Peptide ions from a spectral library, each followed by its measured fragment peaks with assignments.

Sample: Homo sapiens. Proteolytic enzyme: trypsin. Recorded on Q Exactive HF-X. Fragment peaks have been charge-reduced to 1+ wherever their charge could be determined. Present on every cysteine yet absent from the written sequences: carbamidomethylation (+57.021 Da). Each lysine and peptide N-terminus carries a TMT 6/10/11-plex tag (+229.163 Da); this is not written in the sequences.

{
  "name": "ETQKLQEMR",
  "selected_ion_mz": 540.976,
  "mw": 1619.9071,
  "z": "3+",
  "peak_mz": [230.171, 1621.921, 1465.798, 306.160, 175.120, 1463.792, 1316.769, 1186.723, 1307.669, 946.583, 473.330, 1288.773, 110.072, 376.277, 1059.666, 214.530, 1448.776, 473.293, 289.134, 158.093, 173.150, 1311.687, 359.214, 188.160, 917.582, 1033.603, 156.123, 1030.667, 1158.729, 186.153, 331.219, 927.643, 176.160, 155.126, 112.087, 313.246, 386.262, 1133.651, 1392.755, 1263.714, 158.130, 3937.035, 248.181, 2004.239, 115.087, 175.157, 460.262, 102.055, 1031.603, 588.321, 101.071, 158.136, 136.076, 455.319, 120.081, 104.053, 116.071, 605.347, 1127.686, 330.271, 174.070, 1158.640, 100.097, 516.302, 2007.259, 190.065, 2389.491, 1305.664, 723.890, 157.133, 229.167, 1155.680, 676.346, 287.192, 100.103, 563.262, 2769.791, 629.346, 1235.636, 169.098, 637.660, 141.102, 509.348, 230.114, 926.943, 1042.594, 1604.899, 1161.653, 181.098, 273.214, 280.221, 733.490, 526.638, 345.198, 154.108, 304.219, 538.849, 1294.663, 435.204, 535.308],
  "h": [100, 76, 59, 35, 33, 30, 23, 20, 16, 16, 15, 13, 13, 12, 11, 11, 11, 9, 9, 9, 8, 8, 8, 8, 8, 8, 8, 7, 7, 7, 7, 7, 6, 6, 6, 6, 6, 6, 6, 5, 5, 5, 5, 5, 4, 4, 4, 4, 4, 4, 4, 4, 4, 4, 4, 4, 4, 3, 3, 3, 3, 3, 3, 3, 3, 3, 3, 2, 2, 2, 2, 2, 2, 2, 2, 2, 2, 2, 2, 2, 2, 2, 2, 2, 2, 2, 2, 2, 2, 2, 2, 2, 2, 2, 2, 2, 1, 1, 1, 1],
  "annotation": ["whole tag", "", "", "y2+", "y1+", "", "", "b6+", "", "", "", "", "", "", "", "", "", "b4++", "y2-NH3+", "y1-NH3+", "", "", "b1+", "", "", "y6+", "", "", "a6+", "", "a1+", "", "", "", "imm R-NH3", "", "", "", "", "", "", "", "", "", "", "", "b2+", "imm E", "", "b3+", "imm Q", "", "", "", "", "imm M", "", "", "", "", "", "", "", "", "", "", "", "", "", "", "", "", "y5+", "", "", "y4+", "", "", "", "", "", "", "", "", "", "", "", "", "", "", "", "", "", "", "", "", "", "", "y3+", "p-NH3+++"]
}
Certainty: 0.99